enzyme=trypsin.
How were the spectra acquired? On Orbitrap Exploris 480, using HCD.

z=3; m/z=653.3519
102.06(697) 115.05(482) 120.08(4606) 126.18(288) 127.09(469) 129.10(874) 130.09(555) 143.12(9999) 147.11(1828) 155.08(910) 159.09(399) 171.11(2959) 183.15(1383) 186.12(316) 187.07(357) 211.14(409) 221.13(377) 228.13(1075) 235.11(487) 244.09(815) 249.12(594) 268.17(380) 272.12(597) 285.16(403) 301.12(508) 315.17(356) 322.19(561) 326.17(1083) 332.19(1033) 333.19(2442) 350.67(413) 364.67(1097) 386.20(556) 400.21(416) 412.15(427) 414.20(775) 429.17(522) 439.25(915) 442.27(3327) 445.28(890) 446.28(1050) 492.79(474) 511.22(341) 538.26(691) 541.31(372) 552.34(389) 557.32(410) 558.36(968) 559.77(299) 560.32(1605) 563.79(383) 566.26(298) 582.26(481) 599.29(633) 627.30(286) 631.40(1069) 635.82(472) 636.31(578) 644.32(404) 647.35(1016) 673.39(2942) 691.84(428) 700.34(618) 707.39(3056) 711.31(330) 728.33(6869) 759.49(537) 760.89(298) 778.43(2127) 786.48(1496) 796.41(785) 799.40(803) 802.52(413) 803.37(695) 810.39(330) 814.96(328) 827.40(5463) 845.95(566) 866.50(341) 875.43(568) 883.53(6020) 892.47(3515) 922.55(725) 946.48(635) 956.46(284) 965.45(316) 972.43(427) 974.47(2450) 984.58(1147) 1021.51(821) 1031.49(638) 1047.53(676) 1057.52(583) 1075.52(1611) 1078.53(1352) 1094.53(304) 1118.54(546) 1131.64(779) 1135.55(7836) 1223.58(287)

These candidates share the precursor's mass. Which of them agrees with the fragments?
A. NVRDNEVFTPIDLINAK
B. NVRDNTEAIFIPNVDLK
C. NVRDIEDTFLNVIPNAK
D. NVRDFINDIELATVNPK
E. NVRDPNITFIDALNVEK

A, namely NVRDNEVFTPIDLINAK.

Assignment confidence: 99%
Annotated peaks: 728.33 = b6, 883.53 = y8, 827.40 = b7, 120.08 = immonium F, 442.27 = y8++, 673.39 = y6, 974.47 = b8, 147.11 = y1, 1075.52 = b9, 183.15 = internal PI-CO, 984.58 = y9, 364.67 = b6++, 326.17 = internal PID, 228.13 = internal IN, 332.19 = y3, 647.35 = parent-H2O+++, 558.36 = y5, 439.25 = internal PIDL, 445.28 = y4, 129.10 = y1-H2O, 244.09 = internal NE, 1131.64 = y10, 414.20 = b7++, 102.06 = immonium E, 538.26 = b9++, 1047.53 = a9, 946.48 = a8, 599.29 = b5, 700.34 = a6, 249.12 = internal FT, 130.09 = y1-NH3, 582.26 = b5-NH3, 492.79 = y9++, 691.84 = b12-H2O++, 557.32 = y10-H2O++, 211.14 = internal PI, 552.34 = internal PIDLI, 221.13 = internal FT-CO, 315.17 = y3-NH3, 866.50 = y8-NH3, 711.31 = b6-NH3, 186.12 = a2, 956.46 = b8-H2O